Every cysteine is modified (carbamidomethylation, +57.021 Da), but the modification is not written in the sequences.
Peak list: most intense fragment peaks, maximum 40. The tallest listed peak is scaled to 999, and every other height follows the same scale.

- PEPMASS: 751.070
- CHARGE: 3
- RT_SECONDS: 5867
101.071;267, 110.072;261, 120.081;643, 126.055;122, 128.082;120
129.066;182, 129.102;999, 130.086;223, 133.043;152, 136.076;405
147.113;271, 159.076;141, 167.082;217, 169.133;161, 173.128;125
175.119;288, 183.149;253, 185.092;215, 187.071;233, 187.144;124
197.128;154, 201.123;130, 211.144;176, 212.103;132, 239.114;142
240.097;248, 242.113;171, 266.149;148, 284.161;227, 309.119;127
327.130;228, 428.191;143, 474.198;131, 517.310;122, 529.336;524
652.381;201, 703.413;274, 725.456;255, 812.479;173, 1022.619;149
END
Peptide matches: {"QQSFCAKPPPSPLSPVPSVVK selected as M+1": 0.90}
Mods: only the fixed ones
Molecular formula: C102H164N26O29S
Backbone bonds with an ion: 7 of 20
Species: Homo sapiens
Neutral mass: 2250.188 Da (M+1 peak)
Ions assigned: 147.113 y1; 173.128 y3++; 529.336 y5; 725.456 y7; 812.479 y8; 1022.619 y10; 652.381 y13++; 129.102 y1-H2O; 130.086 y1-NH3; 239.114 b2-H2O; 240.097 b2-NH3; 327.130 b3-NH3; 474.198 b4-NH3; 101.071 a1; 266.149 int SPV-H2O; 284.161 int SPV; 120.081 imm. F; 133.043 imm. C(cam)

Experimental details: The sample is from Homo sapiens. Recorded for this sample: strain: primary human umbilical vein endothelial cells (HUVEC); material: cells; extract: nuclear protein fraction; treatment: untreated control; method: Q Exactive, data-dependent label-free. For digestion, trypsin was used. The experiment used HCD for fragmentation.